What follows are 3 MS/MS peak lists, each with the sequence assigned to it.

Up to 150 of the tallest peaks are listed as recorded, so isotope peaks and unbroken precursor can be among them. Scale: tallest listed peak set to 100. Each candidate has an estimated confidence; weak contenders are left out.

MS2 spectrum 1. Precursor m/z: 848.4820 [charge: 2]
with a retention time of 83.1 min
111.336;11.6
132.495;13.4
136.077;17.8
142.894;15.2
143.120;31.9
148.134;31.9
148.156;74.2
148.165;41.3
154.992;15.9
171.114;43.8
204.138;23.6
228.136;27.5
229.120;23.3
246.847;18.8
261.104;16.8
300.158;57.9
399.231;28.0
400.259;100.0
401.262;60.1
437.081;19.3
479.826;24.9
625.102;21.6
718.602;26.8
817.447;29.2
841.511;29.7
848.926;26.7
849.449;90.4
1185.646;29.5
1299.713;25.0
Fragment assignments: 143.120 [a2], 171.114 [b2], 204.138 [y2], 300.158 [b3], 399.231 [b4], 400.259 [y4]
Candidate: GLEVIDTGAPIMVPVGK
P(correct): 90%

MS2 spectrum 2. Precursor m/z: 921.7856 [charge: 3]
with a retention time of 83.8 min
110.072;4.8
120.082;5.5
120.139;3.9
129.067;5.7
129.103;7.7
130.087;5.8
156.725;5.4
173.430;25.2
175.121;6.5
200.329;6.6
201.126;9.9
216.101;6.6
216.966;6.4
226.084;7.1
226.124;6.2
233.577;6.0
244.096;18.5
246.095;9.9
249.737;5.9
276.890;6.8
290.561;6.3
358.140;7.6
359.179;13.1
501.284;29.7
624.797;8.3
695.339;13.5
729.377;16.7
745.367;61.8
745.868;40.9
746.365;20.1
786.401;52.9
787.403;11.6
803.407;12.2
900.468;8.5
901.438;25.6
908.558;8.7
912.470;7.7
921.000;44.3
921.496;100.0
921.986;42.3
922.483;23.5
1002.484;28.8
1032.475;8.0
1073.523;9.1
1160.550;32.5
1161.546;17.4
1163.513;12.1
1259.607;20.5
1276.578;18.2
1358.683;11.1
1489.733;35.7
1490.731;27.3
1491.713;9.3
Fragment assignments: 175.121 [y1], 358.140 [b3-NH3], 501.284 [y4], 729.377 [y6], 786.401 [y7], 787.403 [y7 isotope], 901.438 [y8], 1002.484 [y9], 1073.523 [y10], 1160.550 [y11], 1161.546 [y11 isotope], 1259.607 [y12], 1358.683 [y13]
Candidate: NM[+15.9949]ITGAAQM[+15.9949]DGGILVVSATDGPMPQTR
P(correct): 90%

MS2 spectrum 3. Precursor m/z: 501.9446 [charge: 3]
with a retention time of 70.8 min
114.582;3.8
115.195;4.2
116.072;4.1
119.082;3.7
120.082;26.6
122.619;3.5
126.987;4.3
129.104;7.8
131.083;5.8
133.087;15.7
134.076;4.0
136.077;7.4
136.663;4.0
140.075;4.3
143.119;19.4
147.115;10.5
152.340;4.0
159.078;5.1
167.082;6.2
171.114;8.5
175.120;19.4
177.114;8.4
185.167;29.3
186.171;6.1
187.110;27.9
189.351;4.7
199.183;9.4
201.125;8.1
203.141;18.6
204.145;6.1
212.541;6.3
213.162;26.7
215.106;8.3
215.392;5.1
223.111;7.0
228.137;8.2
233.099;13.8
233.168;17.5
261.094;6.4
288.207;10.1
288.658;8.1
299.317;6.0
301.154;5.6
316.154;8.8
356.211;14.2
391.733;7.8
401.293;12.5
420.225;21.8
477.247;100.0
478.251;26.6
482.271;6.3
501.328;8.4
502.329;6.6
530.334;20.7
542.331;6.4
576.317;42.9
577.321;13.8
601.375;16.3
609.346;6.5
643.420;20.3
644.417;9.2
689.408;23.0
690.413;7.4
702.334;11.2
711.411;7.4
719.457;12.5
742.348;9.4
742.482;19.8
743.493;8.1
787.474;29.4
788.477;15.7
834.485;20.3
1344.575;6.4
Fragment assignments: 131.083 [a2], 159.078 [b2], 175.120 [y1], 288.658 [y6++], 301.154 [int VGGS], 316.154 [int SDL], 420.225 [y4], 477.247 [y5], 478.251 [y5 isotope], 576.317 [y6], 577.321 [y6 isotope], 689.408 [y7], 690.413 [y7 isotope], 702.334 [b7]
Candidate: ASDLSEVLLVGGSTR
P(correct): 90%

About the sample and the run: Peptides were produced with trypsin as the protease. Fragmentation by HCD; spectra measured on Orbitrap Fusion.